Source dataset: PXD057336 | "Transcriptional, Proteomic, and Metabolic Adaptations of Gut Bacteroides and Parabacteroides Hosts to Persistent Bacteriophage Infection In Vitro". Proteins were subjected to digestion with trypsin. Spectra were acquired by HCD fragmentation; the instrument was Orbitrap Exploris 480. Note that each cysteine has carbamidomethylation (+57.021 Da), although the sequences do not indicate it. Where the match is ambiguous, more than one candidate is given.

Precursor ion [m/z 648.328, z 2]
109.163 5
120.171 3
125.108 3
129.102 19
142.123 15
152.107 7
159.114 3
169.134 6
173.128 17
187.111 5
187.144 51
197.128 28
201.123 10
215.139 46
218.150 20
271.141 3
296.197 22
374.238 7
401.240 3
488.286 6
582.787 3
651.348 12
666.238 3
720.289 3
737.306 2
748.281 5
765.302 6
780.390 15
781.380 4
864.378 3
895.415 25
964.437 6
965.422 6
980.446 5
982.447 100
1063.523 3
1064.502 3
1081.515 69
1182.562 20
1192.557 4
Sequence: LTVSDEYNGVKA (secure)
Modified residues: none | Molecular formula: C56H90N14O21 | Intensity explained: 78% | Bond coverage: 9 of 11 | Species: Bacteroides intestinalis | Stretches of unproven order: G9-V10, K11-A12
Labelled peaks: 218.150 y2 +KA, 374.238 y4 +GV, 488.286 y5 +N, 651.348 y6 +Y, 780.390 y7 +E, 895.415 y8 +D, 982.447 y9 +S, 1081.515 y10 +V, 1182.562 y11 +T, 215.139 b2 +LT, 401.240 b4 +VS, 201.123 y2-17, 964.437 y9-18, 965.422 y9-17, 197.128 b2-18, 296.197 b3-18, 187.144 a2, 271.141 int(NGV)